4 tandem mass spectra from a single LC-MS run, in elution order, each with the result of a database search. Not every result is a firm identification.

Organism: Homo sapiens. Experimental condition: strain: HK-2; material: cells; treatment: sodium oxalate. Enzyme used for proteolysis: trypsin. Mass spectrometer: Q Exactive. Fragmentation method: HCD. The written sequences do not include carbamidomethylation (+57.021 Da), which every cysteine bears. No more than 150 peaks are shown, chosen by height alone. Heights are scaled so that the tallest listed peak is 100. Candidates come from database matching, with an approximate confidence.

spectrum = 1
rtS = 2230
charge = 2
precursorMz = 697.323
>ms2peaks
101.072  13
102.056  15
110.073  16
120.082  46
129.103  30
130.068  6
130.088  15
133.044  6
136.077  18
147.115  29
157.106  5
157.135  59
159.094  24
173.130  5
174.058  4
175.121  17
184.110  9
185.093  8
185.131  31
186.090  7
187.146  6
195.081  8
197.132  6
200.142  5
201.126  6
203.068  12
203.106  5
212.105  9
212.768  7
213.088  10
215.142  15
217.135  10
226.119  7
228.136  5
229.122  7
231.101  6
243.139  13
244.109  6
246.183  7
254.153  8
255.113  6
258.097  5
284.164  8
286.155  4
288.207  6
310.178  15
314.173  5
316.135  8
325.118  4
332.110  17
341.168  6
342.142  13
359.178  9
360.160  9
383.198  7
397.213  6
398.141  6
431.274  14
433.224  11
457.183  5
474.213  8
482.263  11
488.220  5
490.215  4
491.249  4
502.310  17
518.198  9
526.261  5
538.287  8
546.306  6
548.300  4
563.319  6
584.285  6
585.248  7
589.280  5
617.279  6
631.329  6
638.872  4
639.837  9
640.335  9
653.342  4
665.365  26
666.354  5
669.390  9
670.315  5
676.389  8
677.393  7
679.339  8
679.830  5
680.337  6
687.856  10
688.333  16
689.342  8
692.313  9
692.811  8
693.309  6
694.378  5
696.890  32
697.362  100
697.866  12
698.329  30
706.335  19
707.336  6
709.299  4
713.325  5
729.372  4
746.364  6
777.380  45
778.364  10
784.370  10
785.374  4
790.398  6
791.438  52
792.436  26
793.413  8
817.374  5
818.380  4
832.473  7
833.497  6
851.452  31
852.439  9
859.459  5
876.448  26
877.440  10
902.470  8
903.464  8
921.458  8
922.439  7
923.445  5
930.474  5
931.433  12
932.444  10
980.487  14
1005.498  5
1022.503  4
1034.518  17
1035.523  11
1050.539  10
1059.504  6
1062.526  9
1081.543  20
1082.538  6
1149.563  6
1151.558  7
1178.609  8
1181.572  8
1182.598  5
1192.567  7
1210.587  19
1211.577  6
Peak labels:
- 175.121: y1
- 433.224: y4
- 546.306: y5
- 706.335: y6
- 777.380: y7
- 876.448: y8
- 1062.526: y9
- 203.068: b2
- 332.110: b3
- 518.198: b4
- 359.178: y3-NH3
- 688.333: y6-H2O
- 102.056: Imm-E
- 133.044: Imm-C(cam)
- 159.094: Imm-W
- 689.342: y6-H2O 13C
- 707.336: y6 13C
Proposed peptide: SDEWVACLGSNR 0.90

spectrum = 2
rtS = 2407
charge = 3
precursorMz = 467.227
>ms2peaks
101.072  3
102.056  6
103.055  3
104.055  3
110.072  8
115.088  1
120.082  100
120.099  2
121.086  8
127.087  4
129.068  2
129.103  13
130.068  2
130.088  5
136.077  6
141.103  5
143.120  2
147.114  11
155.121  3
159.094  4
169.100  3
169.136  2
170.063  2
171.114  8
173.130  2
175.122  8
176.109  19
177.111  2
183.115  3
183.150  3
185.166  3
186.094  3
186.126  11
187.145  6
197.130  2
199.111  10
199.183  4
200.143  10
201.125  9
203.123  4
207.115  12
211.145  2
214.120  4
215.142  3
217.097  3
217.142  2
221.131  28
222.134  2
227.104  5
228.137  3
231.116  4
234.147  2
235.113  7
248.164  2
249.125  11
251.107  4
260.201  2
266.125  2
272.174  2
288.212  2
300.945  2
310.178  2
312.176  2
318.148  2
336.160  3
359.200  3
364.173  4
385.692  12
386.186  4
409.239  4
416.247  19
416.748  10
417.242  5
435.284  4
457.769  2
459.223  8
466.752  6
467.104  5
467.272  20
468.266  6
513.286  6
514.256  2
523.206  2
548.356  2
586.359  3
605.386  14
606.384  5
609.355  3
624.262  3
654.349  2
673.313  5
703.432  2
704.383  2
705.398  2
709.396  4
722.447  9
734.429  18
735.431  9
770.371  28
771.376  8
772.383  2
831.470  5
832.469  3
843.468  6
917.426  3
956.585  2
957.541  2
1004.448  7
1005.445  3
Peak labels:
- 147.114: y1
- 248.164: y2
- 513.286: y4
- 673.313: y5
- 770.371: y6
- 385.692: y6++
- 917.426: y7
- 459.223: y7++
- 249.125: b2
- 129.103: y1-H2O
- 130.088: y1-NH3
- 359.200: y3-NH3
- 231.116: b2-H2O
- 221.131: a2
- 318.148: int. TFS-H2O
- 336.160: int. TFS
- 624.262: int. PCHQT
- 101.072: Imm-Q
- 110.072: Imm-H
- 120.082: Imm-F
- 121.086: Imm-F 13C
- 222.134: a2 13C
- 771.376: y6 13C
- 772.383: y6 13C2
Proposed peptide: FTFSFPCHQTK 0.98

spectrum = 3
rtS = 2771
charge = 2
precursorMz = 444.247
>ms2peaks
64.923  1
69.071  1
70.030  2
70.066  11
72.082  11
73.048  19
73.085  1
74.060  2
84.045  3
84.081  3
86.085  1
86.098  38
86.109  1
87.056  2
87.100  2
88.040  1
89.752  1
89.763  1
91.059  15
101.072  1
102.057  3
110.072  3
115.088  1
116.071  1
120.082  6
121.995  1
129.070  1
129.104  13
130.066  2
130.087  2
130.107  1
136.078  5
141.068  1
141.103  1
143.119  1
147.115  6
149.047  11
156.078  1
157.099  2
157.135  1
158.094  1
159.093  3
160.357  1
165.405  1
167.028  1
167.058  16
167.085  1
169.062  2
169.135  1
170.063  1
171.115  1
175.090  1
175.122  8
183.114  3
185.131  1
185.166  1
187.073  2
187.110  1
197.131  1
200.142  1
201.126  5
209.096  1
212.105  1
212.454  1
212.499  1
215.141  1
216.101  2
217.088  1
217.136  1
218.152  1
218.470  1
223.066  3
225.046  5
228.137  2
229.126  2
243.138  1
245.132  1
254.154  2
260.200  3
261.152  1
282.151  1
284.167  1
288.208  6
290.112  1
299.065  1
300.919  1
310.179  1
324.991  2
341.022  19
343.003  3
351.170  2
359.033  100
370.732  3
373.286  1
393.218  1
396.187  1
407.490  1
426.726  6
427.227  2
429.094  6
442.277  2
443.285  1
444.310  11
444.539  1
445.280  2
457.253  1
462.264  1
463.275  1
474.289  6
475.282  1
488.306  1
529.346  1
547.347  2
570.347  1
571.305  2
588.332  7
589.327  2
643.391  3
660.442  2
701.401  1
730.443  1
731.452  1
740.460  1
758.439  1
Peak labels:
- 175.122: y1
- 288.208: y2
- 474.289: y3
- 588.332: y4
- 758.439: y6
- 187.073: b2
- 158.094: y1-NH3
- 571.305: y4-NH3
- 169.062: b2-H2O
- 282.151: b3-H2O
- 396.187: b4-H2O
- 102.057: a1
- 84.045: Imm-E-H2O
- 86.098: Imm-L/I
- 87.056: Imm-N
- 159.093: Imm-W
- 87.100: Imm-L/I 13C
Proposed peptide: EGLNWLR 0.90

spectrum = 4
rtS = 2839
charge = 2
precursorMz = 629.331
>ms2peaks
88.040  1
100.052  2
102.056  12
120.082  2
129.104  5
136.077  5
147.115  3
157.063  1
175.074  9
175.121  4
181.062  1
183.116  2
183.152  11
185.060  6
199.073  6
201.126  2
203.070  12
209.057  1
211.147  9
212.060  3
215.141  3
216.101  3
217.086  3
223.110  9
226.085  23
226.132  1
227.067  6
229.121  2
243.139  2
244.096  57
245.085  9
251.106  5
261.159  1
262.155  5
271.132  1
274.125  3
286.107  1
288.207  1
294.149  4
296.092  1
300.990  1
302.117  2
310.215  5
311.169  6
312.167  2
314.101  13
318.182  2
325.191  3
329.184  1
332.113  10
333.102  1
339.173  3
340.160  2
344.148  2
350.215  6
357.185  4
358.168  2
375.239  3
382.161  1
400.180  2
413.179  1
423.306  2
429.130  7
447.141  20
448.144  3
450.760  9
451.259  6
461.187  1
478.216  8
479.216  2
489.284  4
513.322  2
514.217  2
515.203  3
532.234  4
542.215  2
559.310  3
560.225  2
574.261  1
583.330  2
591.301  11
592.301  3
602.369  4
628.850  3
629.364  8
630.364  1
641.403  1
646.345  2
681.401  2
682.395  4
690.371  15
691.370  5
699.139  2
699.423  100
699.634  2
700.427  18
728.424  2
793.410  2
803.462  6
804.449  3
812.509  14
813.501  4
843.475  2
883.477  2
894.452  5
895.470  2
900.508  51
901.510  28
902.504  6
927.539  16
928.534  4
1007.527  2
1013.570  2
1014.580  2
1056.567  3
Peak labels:
- 147.115: y1
- 559.310: y5
- 646.345: y6
- 793.410: y7
- 894.452: y8
- 1007.527: y9
- 251.106: b2
- 129.104: y1-H2O
- 223.110: a2
- 102.056: Imm-E
- 120.082: Imm-F
- 136.077: Imm-Y
Proposed peptide: SYLTFSPSEVK 0.65